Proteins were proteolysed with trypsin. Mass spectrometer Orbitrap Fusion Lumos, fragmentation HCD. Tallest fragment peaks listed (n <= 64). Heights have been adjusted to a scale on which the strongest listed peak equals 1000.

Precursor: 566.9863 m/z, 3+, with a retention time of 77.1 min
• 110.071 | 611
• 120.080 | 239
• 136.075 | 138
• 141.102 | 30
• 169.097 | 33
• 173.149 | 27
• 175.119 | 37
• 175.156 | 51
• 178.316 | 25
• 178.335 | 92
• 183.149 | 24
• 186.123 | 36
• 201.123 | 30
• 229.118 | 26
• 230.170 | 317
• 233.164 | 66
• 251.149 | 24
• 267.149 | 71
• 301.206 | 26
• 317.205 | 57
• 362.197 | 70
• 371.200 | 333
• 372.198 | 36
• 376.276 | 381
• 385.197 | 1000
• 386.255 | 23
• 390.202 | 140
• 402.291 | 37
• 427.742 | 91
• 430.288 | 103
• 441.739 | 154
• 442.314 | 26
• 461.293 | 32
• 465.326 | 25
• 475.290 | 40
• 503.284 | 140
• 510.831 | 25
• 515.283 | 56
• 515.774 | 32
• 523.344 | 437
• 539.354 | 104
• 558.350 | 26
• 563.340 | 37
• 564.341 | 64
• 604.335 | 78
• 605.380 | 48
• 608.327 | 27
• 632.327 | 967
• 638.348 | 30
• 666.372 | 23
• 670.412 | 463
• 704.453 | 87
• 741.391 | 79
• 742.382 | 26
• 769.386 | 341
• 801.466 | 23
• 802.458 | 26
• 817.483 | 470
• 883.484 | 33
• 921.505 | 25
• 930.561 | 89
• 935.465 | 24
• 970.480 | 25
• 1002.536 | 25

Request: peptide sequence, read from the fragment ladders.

With a charge of 3+, the precursor at m/z 566.9863 amounts to 1697.937 Da as a neutral molecule.

For the y series, read from the C-terminus and start from water plus a proton (19.018):
y1 376.276: +357.258 = K(+229.16)
y2 523.344: +147.068 = F
y3 670.412: +147.068 = F
y4 817.483: +147.071 = F
y5 930.561: +113.078 = L/I
Interval from the last y ion to the full peptide (MH+): 768.38 = unidentified residues

b series, N-terminal end first, starting from the mass of a proton (1.007):
b1 390.202: +389.195 = C(+57.02) with the terminal +229.16
b2 503.284: +113.082 = L/I
b3 632.327: +129.043 = E
b4 769.386: +137.059 = H

The matching sequence is (+229.16)-C(+57.02)LEHLFFFK(+229.16), which has a calculated mass of 1697.937 Da. Caveat: nothing in these steps tells L from I.

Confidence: 99%
Annotation: y(1) = 376.276 | y(2) = 523.344 | y(3) = 670.412 | y(4) = 817.483 | y(5) = 930.561 | b(1) = 390.202 | b(2) = 503.284 | b(3) = 632.327 | b(4) = 769.386 | b(4)^2+ = 385.197 | b(5)^2+ = 441.739 | a(2) = 475.290 | a(3) = 604.335 | a(4) = 741.391 | int(HL) = 251.149 | imm(H) = 110.071 | imm(F) = 120.080 | tag ion = 230.170